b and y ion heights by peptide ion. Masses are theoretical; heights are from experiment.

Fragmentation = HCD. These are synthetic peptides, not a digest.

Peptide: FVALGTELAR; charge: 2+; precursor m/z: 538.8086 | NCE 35
830.473  100% <y8>
646.352  63% <y6>
247.144  58% <b2>
831.461  34% <b8>
318.181  32% <b3>
759.436  29% <y7>
175.119  25% <y1>
589.330  11% <y5>
589.334  11% <b6>
359.240  6% <y3>
488.283  6% <y4>
488.287  6% <b5>
929.541  5% <y9>
246.156  2% <y2>
718.377  2% <b7>

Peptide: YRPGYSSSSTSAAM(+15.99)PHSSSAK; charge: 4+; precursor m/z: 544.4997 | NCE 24
545.253  100% <y11++>
595.777  31% <y12++>
639.293  28% <y13++>
501.737  17% <y10++>
713.358  16% <y7>
724.341  13% <b6>
682.809  12% <y14++>
811.373  11% <b7>
637.309  11% <b5>
362.674  10% <b6++>
466.219  10% <y9++>
406.190  9% <b7++>
320.172  8% <b2>
898.405  8% <b8>
726.325  6% <y15++>
449.706  6% <b8++>
493.222  5% <b9++>
587.262  4% <b11++>
619.276  4% <y19+++>
397.521  4% <y12+++>
543.746  3% <b10++>
985.437  3% <b9>
319.158  3% <b5++>
931.430  2% <y9>
860.393  2% <y8>
430.700  2% <y8++>
479.246  2% <y5>
357.182  2% <y7++>
147.113  2% <y1>
769.841  2% <y16++>
622.781  1% <b12++>
474.246  1% <b4>
426.531  1% <y13+++>
616.305  1% <y6>
1002.467  1% <y10>
363.838  1% <y11+++>
1089.499  1% <y11>
455.542  1% <y14+++>
218.150  1% <y2>

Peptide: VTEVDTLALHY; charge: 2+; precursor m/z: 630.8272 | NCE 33
319.140  100% <y2>
201.123  45% <b2>
182.081  24% <y1>
432.224  19% <y3>
503.261  19% <y4>
330.166  16% <b3>
616.345  9% <y5>

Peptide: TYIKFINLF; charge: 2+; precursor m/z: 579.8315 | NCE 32
166.086  100% <y1>
265.118  76% <b2>
880.493  76% <b7>
894.545  42% <y7>
766.450  36% <b6>
279.170  29% <y2>
653.366  28% <y5>
781.461  23% <y6>
378.202  16% <b3>
993.577  15% <b8>
506.297  10% <y4>
440.750  5% <b7++>
1057.608  3% <y8>
497.292  2% <b8++>

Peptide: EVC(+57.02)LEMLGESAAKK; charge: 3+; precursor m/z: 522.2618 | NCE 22
668.834  100% <y12++>
588.818  71% <y11++>
532.276  62% <y10++>
467.755  17% <y9++>
690.378  8% <y7>
345.693  6% <y7++>
229.118  6% <b2>
402.235  5% <y8++>
718.368  3% <y13++>
803.462  2% <y8>
147.113  2% <y1>
762.316  2% <b6>
934.503  2% <y9>
631.276  1% <b5>
633.357  1% <y6>
1063.545  1% <y10>
252.661  1% <y5++>
389.149  1% <b3>
417.282  1% <y4>
502.233  1% <b4>

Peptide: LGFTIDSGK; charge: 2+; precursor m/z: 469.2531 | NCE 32
824.415  100% <y8>
620.325  78% <y6>
291.166  51% <y3>
406.193  46% <y4>
519.277  46% <y5>
767.393  40% <y7>
171.113  29% <b2>
204.134  11% <y2>
147.113  5% <y1>
384.200  5% <y7++>
318.181  4% <b3>
419.229  4% <b4>
310.666  1% <y6++>
260.142  1% <y5++>

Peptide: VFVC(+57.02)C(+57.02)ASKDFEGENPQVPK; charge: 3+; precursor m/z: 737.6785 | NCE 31
244.166  100% <y2>
247.144  88% <b2>
737.862  66% <y13++>
982.946  30% <y17++>
568.345  29% <y5>
933.411  26% <y16++>
868.452  23% <y8>
853.396  19% <y15++>
147.113  17% <y1>
343.234  13% <y3>
1067.465  12% <b9>
682.388  11% <y6>
997.495  9% <y9>
1144.563  8% <y10>
346.213  7% <b3>
534.236  7% <b9++>
694.346  6% <y12++>
1259.590  6% <y11>
1056.480  6% <y18++>
1214.533  6% <b10>
773.381  5% <y14++>
822.345  5% <b14++>
1387.685  3% <y12>
284.676  3% <y5++>
506.243  3% <b4>
1343.576  2% <b11>
1545.754  2% <y14>

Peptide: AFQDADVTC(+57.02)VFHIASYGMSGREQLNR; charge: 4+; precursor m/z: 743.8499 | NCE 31
742.690  100% <y19+++>
913.414  98% <b16++>
876.076  80% <y23+++>
933.457  72% <y16++>
734.852  72% <y13++>
219.113  63% <b2>
859.923  61% <y15++>
814.055  60% <y21+++>
791.394  56% <y14++>
1113.531  56% <y19++>
837.734  49% <y22+++>
775.712  44% <y20+++>
709.007  40% <y18+++>
1063.007  36% <y18++>
699.333  24% <y12++>
918.762  23% <y24+++>
982.992  23% <y17++>
347.171  23% <b3>
175.119  16% <y1>
462.198  16% <b4>
574.285  14% <y10++>
573.618  14% <y15+++>
622.641  12% <y16+++>
1163.065  10% <y20++>
655.664  9% <y17+++>
1220.578  6% <y21++>
655.817  6% <y11++>
1256.097  6% <y22++>
533.235  6% <b5>
659.347  5% <y5>
530.305  5% <y4>
648.262  3% <b6>
436.738  2% <y7++>
480.254  2% <y8++>